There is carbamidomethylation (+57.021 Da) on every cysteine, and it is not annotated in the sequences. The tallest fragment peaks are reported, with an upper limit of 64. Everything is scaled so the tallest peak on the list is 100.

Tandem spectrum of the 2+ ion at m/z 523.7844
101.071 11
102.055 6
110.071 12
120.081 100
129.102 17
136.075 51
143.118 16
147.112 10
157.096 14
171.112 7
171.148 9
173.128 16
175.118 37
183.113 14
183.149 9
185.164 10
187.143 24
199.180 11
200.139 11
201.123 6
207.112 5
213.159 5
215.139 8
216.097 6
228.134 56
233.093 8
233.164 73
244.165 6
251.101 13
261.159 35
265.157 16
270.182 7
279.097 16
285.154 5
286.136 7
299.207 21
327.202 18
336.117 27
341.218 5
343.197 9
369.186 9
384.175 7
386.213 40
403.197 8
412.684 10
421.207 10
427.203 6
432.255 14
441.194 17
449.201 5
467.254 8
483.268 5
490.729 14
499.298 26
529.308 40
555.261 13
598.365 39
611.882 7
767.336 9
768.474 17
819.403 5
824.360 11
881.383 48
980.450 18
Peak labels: {"imm(Y)": 136.075, "y(4)": 386.213, "y(6)": 598.365, "y(1)": 175.118, "b(3)": 336.117, "y(5)": 499.298, "y(8)": 768.474, "b(2)": 279.097, "a(2)": 251.101, "a(4)": 421.207, "y(4)-NH3": 369.186, "internal DGL": 286.136, "internal GLV": 270.182, "b(4)": 449.201}
Sequence: YDGLVIPGGR (99%)
Theoretical neutral mass: 1045.5556 Da | Explained intensity: 27% | Bonds covered: 6 of 9 | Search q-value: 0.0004 | Observed mass: 1045.554 Da

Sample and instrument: The origin of the sample is Arabidopsis thaliana. Sample details: material: anthers; time: flower stage 12-15; genotype: wild type; extract: anti-FLAG immunoprecipitation. The digest was prepared with trypsin. Peptides were fragmented with HCD and the spectra were recorded on LTQ.